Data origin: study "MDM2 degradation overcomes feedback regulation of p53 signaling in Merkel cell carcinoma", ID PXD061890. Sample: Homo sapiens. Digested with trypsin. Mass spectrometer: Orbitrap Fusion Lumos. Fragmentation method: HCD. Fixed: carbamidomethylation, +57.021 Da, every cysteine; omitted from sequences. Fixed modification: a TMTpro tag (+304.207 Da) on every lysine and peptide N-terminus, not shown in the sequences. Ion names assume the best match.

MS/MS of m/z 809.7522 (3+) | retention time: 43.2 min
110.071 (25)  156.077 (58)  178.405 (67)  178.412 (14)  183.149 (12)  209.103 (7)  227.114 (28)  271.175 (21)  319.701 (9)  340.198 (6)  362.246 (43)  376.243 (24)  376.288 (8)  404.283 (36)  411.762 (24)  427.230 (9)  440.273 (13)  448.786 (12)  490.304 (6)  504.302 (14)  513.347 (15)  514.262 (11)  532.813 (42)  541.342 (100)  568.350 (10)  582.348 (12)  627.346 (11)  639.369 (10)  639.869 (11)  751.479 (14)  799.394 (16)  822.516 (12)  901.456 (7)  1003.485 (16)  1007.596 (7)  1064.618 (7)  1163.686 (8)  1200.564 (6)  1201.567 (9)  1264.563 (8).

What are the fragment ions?
Imm-H at 110.071, y1+ at 156.077, y2-H2O+ at 209.103, y2+ at 227.114, b2++ at 271.175, b3++ at 319.701, y3+ at 340.198, b4++ at 376.243, a1+ at 376.288, b1+ at 404.283, b5++ at 411.762, y4+ at 427.230, b6++ at 440.273, b7++ at 504.302, a2+ at 513.347, y5+ at 514.262, b8++ at 532.813, b2+ at 541.342, b9++ at 582.348, y6+ at 627.346, b10++ at 639.369, b10++ isotope at 639.869, b4+ at 751.479, y8+ at 799.394, b5+ at 822.516, y10+ at 1003.485, b7+ at 1007.596, b8+ at 1064.618, b9+ at 1163.686, y12-CH4SO+ at 1200.564, y12-CH4SO+ isotope at 1201.567, y12+ at 1264.563

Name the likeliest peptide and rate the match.
1. VHPLAGQGVNM(+15.99)GFGDISSLAH - 0.99